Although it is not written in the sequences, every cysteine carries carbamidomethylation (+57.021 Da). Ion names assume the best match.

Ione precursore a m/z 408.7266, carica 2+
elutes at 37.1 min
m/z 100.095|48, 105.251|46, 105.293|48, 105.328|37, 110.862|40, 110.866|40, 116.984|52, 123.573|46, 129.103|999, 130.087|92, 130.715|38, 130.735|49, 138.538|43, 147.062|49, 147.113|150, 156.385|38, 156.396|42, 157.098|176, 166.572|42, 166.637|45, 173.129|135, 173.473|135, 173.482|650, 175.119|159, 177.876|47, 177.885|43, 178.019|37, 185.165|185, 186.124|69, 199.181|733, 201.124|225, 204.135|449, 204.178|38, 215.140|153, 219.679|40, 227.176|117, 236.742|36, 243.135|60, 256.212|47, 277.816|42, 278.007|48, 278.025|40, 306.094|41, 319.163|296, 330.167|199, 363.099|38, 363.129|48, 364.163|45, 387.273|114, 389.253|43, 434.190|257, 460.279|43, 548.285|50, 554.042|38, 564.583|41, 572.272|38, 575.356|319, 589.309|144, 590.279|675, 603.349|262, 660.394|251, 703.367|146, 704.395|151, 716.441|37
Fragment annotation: y1 +K = 147.113 | y2 +G = 204.135 | y3 +D = 319.163 | y4 +D = 434.190 | y6 +GV = 590.279 | y7 +L = 703.367 | b2 +LL = 227.176 | y1-H2O = 129.103 | y1-NH3 = 130.087 | y2-H2O = 186.124 | y6-H2O = 572.272 | a2 = 199.181
First choice: LLGVDDGK, firm
Modified residues: none
Calculated mass: 815.4389 Da
Precursor error: -0.3 ppm
Cleavages seen: 6 of 7
Source protein: YfbU family protein (DVU_0227, Q72FI6)
Protein's organism: Nitratidesulfovibrio vulgaris
Order not fixed by the main ion series: G3-V4

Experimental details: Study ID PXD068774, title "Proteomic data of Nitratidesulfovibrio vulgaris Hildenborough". Species: Nitratidesulfovibrio vulgaris str. Hildenborough. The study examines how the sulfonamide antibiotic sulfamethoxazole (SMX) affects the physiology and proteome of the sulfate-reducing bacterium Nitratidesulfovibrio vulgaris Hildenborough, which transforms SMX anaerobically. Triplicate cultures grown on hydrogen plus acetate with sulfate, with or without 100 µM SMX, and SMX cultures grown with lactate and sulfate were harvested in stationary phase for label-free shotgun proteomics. Recorded for this sample: strain: Hildenborough DSM 644; material: whole cell pellet; treatment: no sulfamethoxazole; dose: 0 µM; medium: hydrogen, acetate, sulfate; time: day 31, late stationary phase; extract: tryptic digest of crude extract. Digested with trypsin. Acquired on Orbitrap Fusion with HCD.